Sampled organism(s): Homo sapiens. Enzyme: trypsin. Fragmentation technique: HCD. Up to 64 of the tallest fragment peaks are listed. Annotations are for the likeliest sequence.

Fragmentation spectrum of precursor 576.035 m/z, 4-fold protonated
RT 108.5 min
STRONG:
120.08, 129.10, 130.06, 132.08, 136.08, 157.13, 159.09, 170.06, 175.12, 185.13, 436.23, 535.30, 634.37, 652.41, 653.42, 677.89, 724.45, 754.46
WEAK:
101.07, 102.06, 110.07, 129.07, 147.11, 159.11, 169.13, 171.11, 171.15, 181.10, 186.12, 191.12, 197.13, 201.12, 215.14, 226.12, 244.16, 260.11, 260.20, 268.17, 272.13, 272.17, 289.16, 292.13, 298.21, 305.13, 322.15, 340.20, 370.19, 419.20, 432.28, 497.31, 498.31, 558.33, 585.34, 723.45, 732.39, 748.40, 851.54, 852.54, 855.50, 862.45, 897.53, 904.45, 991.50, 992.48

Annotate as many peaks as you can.
y1 +R at 175.12, y2 +N at 289.16, y3 +F at 436.23, y4 +V at 535.30, y5 +V at 634.37, y6 +N at 748.40, y7 +N at 862.45, y8 +E at 991.50, y3-NH3 at 419.20, a2 at 322.15, imm. Q at 101.07, imm. E at 102.06, imm. F at 120.08, imm. Y at 136.08, imm. W at 159.09

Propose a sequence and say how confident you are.
WYQQWKDFKENNVVFNR (very high)